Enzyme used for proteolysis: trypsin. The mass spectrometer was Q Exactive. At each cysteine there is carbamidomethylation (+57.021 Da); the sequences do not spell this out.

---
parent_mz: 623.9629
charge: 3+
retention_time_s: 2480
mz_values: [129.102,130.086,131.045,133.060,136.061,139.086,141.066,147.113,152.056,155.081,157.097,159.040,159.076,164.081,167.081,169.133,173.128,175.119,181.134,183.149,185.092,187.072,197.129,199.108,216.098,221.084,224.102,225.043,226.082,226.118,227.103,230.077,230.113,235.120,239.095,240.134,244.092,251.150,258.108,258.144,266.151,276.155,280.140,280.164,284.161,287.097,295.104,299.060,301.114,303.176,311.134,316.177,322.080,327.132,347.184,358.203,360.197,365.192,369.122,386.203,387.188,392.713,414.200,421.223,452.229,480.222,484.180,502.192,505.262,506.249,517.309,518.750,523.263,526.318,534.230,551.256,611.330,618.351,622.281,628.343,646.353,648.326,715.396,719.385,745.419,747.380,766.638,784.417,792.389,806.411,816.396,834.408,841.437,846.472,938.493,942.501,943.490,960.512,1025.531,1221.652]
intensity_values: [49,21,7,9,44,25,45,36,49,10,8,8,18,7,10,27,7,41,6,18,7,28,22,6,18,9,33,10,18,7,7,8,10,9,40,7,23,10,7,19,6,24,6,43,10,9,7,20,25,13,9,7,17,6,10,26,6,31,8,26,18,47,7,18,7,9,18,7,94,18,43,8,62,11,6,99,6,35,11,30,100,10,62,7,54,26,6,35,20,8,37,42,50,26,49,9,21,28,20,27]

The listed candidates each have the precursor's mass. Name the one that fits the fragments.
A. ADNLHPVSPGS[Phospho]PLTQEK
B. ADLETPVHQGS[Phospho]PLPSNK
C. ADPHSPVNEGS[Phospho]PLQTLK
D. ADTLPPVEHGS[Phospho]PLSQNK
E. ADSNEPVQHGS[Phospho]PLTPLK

ADNLHPVSPGS[Phospho]PLTQEK, listed as A.

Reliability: secure
Ion assignments:
129.102,y1-H2O+
130.086,y1-NH3+
147.113,y1+
155.081,int. PG
157.097,int. SP-CO
159.076,a2+
167.081,int. SP-H2O
169.133,int. PV-CO
185.092,int. SP
187.072,b2+
197.129,int. PV
230.077,int. DN
230.113,int. TQ
235.120,int. HP
251.150,int. LH
258.108,int. QE
258.144,y2-H2O+
266.151,int. PVS-H2O
276.155,y2+
284.161,int. PVS
301.114,b3+
322.080,int. PGS[Phospho]
358.203,y6++
365.192,b7-H2O++
386.203,y3-H2O+
387.188,y3-NH3+
392.713,y7-H3PO4++
414.200,b4+
421.223,y8-H3PO4++
480.222,int. DNLH
505.262,y4+
523.263,a5+
534.230,b5-NH3+
551.256,b5+
611.330,y12-H3PO4++
618.351,y5+
715.396,y6+
719.385,a7+
747.380,b7+
784.417,y7-H3PO4+
806.411,a8+
816.396,b8-H2O+
834.408,b8+
841.437,y8-H3PO4+
938.493,y9-H3PO4+
1025.531,y10-H3PO4+
1221.652,y12-H3PO4+